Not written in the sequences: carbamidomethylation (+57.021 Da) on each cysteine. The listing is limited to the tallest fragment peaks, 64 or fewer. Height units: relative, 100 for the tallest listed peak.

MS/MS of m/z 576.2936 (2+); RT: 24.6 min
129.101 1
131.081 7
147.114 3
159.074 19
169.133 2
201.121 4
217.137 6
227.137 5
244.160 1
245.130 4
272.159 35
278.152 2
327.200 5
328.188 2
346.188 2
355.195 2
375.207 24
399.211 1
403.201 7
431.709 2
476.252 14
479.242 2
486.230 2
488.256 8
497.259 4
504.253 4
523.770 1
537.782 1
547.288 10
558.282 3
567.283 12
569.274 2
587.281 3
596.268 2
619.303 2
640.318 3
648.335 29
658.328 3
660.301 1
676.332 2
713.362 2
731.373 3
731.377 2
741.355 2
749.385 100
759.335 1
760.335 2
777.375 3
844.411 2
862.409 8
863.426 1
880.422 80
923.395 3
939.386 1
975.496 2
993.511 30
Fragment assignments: 147.114 -> y(1) +K, 278.152 -> y(2) +M, 375.207 -> y(3) +P, 476.252 -> y(4) +T, 547.288 -> y(5) +A, 648.335 -> y(6) +T, 749.385 -> y(7) +T, 880.422 -> y(8) +M, 993.511 -> y(9) +L, 497.259 -> y(9)++, 159.074 -> b(2) +SA, 272.159 -> b(3) +L, 403.201 -> b(4) +M, 504.253 -> b(5) +T, 676.332 -> b(7) +TA, 777.375 -> b(8) +T, 129.101 -> y(1)-H2O, 731.377 -> y(7)-H2O, 862.409 -> y(8)-H2O, 431.709 -> y(8)-H2O++, 975.496 -> y(9)-H2O, 488.256 -> y(9)-H2O++, 523.770 -> y(10)-H2O++, 486.230 -> b(5)-H2O, 587.281 -> b(6)-H2O, 658.328 -> b(7)-H2O, 131.081 -> a(2), 567.283 -> parent-H2O++, 217.137 -> internal LM-CO, 245.130 -> internal LM
Ranked matches:
  SALMTTATPMK, probability 99%
Modifications: none
Molecular formula: C48H86N12O16S2
Mass error: +0.0 ppm
Bond coverage: 9 of 10
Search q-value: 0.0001
Protein: Subtilisin-like protease SBT4.15 (CEY00_Acc21155, A0A2R6Q6G5)
Measured neutral mass: 1150.573 Da
Residues whose order the peaks leave open: S1-A2

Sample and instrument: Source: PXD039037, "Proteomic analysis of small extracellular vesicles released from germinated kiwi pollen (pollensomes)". The analysed material came from Actinidia chinensis. Recorded for this sample: material: extracellular vesicles from pollen; treatment: germinated pollen; medium: germination medium (10% sucrose, boric acid, calcium nitrate). Digestion was done with trypsin. Which instrument? TripleTOF 6600.